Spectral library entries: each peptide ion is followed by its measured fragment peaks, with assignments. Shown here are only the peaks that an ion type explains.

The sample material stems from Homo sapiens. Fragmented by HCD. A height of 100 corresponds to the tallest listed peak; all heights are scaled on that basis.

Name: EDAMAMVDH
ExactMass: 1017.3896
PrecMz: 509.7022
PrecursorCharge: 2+
m/z|intensità|assegnazione
72.081|23.8|V immonium
84.045|12.2|E-H2O immonium
88.040|4.3|D immonium
102.055|18.2|a1
104.053|86.1|M immonium
110.071|24.8|H immonium
156.076|100.0|y1
175.090|23.5|int. AM-CO
203.085|23.0|int. AM
217.081|15.9|a2
227.066|30.5|b2-H2O
245.076|31.5|b2
253.094|21.3|y2-H2O
271.103|75.9|y2
274.120|4.0|int. AMA
298.103|36.5|b3-H2O
302.152|3.9|int. AMV
316.113|20.2|b3
346.142|2.8|int. MVD
352.157|3.8|y3-H2O
370.171|42.2|y3
405.160|2.4|int. AMAM
429.143|19.3|b4-H2O
483.202|2.8|y4-H2O
500.183|7.8|b5-H2O
501.212|40.6|y4
554.239|7.9|y5-H2O
572.248|82.6|y5
703.288|17.0|y6
774.321|9.0|y7
//
Conf.: near certain

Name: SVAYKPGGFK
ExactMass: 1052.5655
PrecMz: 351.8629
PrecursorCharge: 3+
m/z|intensità|assegnazione
120.081|2.9|F immonium
129.102|62.2|y1-H2O
130.086|3.4|y1-NH3
136.076|22.4|Y immonium
143.118|2.4|int. VA-CO
147.113|7.9|y1
159.113|100.0|a2
171.112|1.8|int. VA
187.108|12.5|b2
207.113|28.5|int. AY-CO
212.103|3.1|int. PGG
235.108|3.7|int. AY
253.142|1.6|y5²⁺
292.165|9.0|int. YK
294.182|2.9|y2
308.676|1.7|y6-NH3²⁺
317.190|5.4|y6²⁺
359.170|6.8|int. PGGF
398.723|8.1|y7²⁺
408.225|6.4|y4
434.240|19.9|y8²⁺
505.277|69.4|y5
633.373|25.2|y6
796.438|5.9|y7
//
Conf.: near certain

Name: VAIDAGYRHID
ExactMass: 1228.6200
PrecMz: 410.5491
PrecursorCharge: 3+
m/z|intensità|assegnazione
110.072|5.2|H immonium
136.077|1.6|Y immonium
143.119|40.6|a2
157.134|63.5|int. AI-CO
159.078|6.1|int. DA-CO
171.114|21.4|b2
185.130|19.9|int. AI
187.073|3.3|int. DA
223.157|2.7|int. HI-CO
229.120|22.7|y2-H2O
244.095|2.7|int. DAG
247.130|10.8|y2
251.152|1.6|int. HI
300.156|18.1|int. AID
377.195|2.4|int. GYR
380.692|7.9|y6²⁺
384.189|6.2|y3
407.205|11.8|y7-H2O²⁺
416.211|43.9|y7²⁺
448.230|7.5|int. AGYR
457.232|3.5|int. YRH
473.725|46.5|y8²⁺
514.256|1.6|int. GYRH
521.260|3.4|y9-H2O²⁺
530.268|30.9|y9²⁺
540.295|8.9|y4
556.781|1.6|y10-H2O²⁺
565.786|25.8|y10²⁺
570.320|3.0|int. YRHI
703.357|8.8|y5
742.363|1.2|y6-H2O
760.377|39.3|y6
813.406|26.4|y7-H2O
831.415|63.6|y7
928.426|5.1|y8-H2O
929.417|8.4|y8-NH3
946.443|100.0|y8
//
Conf.: near certain

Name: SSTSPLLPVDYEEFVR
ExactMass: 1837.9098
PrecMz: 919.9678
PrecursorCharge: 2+
m/z|intensità|assegnazione
120.081|5.1|F immonium
136.076|2.4|Y immonium
147.077|1.5|a2
171.076|5.4|int. ST-H2O
175.072|4.9|b2
175.119|6.7|y1
183.150|13.3|int. PL-CO
185.093|2.9|int. SP
189.087|3.2|int. ST
211.144|23.4|int. PL
258.109|8.0|b3-H2O
298.176|7.7|int. SPL
312.155|3.3|int. PVD
324.228|6.7|int. PLL
345.142|8.6|b4-H2O
399.223|2.3|int. TSPL
411.262|4.7|int. SPLL
421.258|2.3|y3
442.194|2.7|b5-H2O
550.299|6.2|y4
555.278|3.8|b6-H2O
633.825|3.4|y10²⁺
733.308|3.2|int. PVDYEE
842.407|15.2|y6
957.431|5.5|y7
1056.500|2.9|y8
1135.549|1.5|y9-H2O
1136.534|2.2|y9-NH3
1153.554|100.0|y9
1266.641|9.4|y10
1379.722|6.4|y11
1476.774|21.1|y12
//
Conf.: near certain